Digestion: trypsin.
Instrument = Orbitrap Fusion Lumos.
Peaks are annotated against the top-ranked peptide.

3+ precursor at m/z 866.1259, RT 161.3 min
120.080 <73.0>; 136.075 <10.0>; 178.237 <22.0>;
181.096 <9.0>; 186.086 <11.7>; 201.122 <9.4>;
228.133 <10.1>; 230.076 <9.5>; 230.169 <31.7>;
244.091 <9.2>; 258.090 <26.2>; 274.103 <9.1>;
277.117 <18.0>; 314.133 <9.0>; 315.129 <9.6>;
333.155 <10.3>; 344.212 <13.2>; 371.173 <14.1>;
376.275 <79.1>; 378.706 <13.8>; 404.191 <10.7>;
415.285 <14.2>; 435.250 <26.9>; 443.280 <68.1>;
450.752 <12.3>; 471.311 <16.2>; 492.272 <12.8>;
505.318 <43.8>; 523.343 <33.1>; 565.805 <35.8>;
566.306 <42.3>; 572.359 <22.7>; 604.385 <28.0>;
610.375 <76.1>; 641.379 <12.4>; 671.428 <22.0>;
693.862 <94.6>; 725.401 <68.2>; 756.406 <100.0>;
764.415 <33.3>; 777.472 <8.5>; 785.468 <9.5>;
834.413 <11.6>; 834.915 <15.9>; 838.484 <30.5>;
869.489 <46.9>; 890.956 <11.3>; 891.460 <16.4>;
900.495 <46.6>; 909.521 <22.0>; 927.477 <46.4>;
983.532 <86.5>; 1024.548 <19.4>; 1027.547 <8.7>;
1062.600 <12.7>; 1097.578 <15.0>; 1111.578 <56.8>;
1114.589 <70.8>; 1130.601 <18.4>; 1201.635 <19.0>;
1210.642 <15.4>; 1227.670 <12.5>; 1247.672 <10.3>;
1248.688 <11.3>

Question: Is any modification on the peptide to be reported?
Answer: Yes - a TMT 6/10/11-plex tag on the N-terminus and a TMT 6/10/11-plex tag on K20.

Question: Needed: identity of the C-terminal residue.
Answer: K (lysine).

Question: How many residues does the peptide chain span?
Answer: 20 residues in total.

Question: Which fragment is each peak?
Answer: 756.41 is b5+, 983.53 is b7+, 376.28 is y1+, 610.38 is y3+, 120.08 is imm F, 725.40 is y4+, 443.28 is b2+, 1111.58 is y8+, 869.49 is b6+, 523.34 is y2+, 230.17 is cleaved tag, 838.48 is y5+, 909.52 is y6+, 1024.55 is y7+, 1201.64 is b9+, 1130.60 is b8+, 1210.64 is y9+, 415.29 is a2+, 344.21 is b1+, 641.38 is b4+, 186.09 is internal-AN, 404.19 is internal-FANA, 333.16 is internal-NFA, 228.13 is internal-IN, 274.10 is internal-SDA, 314.13 is internal-PTD

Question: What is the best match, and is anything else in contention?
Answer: [TMT6plex]-NVPTDINFANAVSDALDSFK[TMT6plex] (99%)